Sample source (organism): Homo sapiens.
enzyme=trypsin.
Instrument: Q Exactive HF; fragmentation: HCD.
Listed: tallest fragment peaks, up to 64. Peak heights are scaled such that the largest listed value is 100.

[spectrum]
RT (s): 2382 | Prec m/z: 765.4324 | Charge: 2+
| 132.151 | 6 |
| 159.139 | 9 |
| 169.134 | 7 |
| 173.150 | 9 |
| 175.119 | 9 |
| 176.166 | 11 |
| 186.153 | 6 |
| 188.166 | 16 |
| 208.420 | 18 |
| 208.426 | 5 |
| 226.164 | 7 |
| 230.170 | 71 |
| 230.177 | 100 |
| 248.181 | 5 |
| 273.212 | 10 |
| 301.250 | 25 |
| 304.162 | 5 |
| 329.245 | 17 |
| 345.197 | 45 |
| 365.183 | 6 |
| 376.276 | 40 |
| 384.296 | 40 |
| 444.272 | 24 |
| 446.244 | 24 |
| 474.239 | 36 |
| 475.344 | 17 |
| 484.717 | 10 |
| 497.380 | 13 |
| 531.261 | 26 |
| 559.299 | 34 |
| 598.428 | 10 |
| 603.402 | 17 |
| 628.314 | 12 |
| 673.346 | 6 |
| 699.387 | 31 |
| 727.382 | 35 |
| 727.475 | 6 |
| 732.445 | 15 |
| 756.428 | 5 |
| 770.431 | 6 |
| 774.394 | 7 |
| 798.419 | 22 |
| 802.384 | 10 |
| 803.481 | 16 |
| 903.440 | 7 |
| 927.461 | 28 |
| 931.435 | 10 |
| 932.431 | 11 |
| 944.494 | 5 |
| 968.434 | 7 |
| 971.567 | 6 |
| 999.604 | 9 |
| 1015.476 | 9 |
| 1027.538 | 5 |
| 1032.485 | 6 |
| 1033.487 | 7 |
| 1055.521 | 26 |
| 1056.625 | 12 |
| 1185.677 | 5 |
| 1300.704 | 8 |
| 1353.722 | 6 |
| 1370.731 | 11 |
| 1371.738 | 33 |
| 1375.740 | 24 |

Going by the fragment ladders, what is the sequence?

The neutral mass calculated from the precursor m/z 765.4324 and charge 2+ is 1528.850 Da.

y series | from C-terminus | start H2O + H+ (19.018):
y1 376.276: +357.258 = K(+229.16)
y2 475.344: +99.068 = V
y3 603.402: +128.058 = Q
y4 732.445: +129.043 = E
y5 803.481: +71.036 = A
y7 999.604: +196.123 = possibly P + V
y8 1056.625: +57.021 = G
y9 1185.677: +129.052 = E
From the last y ion to the intact peptide (MH+): 344.18 = D with the terminal +229.16

b series, read from the N-terminus, starting from a proton (1.007):
b1 345.197: +344.190 = D with the terminal +229.16
b2 474.239: +129.042 = E
b3 531.261: +57.022 = G
b4 628.314: +97.053 = P
b5 727.382: +99.068 = V
b6 798.419: +71.037 = A
b7 927.461: +129.042 = E
b8 1055.521: +128.060 = Q
Taking water and the last b ion from MH+ leaves 456.33 = possibly K(+229.16) + V

For the matched peptide, (tmt)-DEGPVAEQVK(tmt), the calculated mass is 1528.850 Da.

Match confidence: 99%
What each peak is: 230.170 cleaved tag, 345.197 b1, 376.276 y1, 446.244 a2, 474.239 b2, 475.344 y2, 531.261 b3, 603.402 y3, 628.314 b4, 699.387 a5, 727.382 b5, 732.445 y4, 756.428 precursor-H2O++, 798.419 b6, 803.481 y5, 927.461 b7, 999.604 y7, 1055.521 b8, 1056.625 y8, 1185.677 y9